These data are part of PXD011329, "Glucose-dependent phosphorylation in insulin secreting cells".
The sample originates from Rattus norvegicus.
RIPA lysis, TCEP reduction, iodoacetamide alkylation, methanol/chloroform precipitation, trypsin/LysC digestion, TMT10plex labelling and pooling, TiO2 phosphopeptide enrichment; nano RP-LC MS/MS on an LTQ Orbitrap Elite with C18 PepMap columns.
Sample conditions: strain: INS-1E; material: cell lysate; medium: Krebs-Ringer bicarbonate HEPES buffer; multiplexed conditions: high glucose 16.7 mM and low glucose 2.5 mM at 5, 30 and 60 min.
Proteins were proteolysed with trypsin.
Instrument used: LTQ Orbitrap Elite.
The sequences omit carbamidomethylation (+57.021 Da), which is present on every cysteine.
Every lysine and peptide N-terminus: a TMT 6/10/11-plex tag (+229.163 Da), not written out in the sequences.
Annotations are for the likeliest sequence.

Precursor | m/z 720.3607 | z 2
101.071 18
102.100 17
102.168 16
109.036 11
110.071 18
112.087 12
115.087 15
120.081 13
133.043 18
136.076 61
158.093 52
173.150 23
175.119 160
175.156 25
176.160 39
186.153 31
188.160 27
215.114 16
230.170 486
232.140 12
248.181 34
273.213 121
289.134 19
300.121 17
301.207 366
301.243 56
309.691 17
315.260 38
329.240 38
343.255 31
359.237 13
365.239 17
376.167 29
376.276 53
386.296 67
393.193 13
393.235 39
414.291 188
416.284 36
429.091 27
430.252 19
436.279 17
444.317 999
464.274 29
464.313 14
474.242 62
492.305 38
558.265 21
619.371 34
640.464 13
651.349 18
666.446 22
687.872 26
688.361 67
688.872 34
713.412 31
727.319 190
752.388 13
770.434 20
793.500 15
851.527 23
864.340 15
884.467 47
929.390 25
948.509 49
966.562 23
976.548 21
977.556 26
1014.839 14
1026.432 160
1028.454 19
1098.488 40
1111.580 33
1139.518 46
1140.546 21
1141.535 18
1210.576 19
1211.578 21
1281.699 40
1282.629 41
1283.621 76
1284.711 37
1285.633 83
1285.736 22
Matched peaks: imm(R-NH3) = 112.09, imm(Y) = 136.08, y1-NH3 = 158.09, y1 = 175.12, tag ion = 230.17, a1 = 273.21, y2-NH3 = 289.13, internal-PSD = 300.12, b1 = 301.21, y3-NH3 = 376.17, a2 = 386.30, y3 = 393.19, b2 = 414.29, y6 = 727.32, b7 = 884.47, y9 = 1026.43, y10 = 1139.52
Matches:
#1 AIPSDGNYSMR (confident, 99%)
Modifications: only the fixed ones
Chemical formula: C58[13C]4H99N16[15N]O20S
Calculated monoisotopic mass: 1438.7078 Da
Precursor mass error: -0.6 ppm
Intensity explained: 42%
Bond coverage: 6 of 10
Measured neutral mass: 1438.707 Da
Order not fixed by the main ion series: P3-D5, G6-N7, S9-M10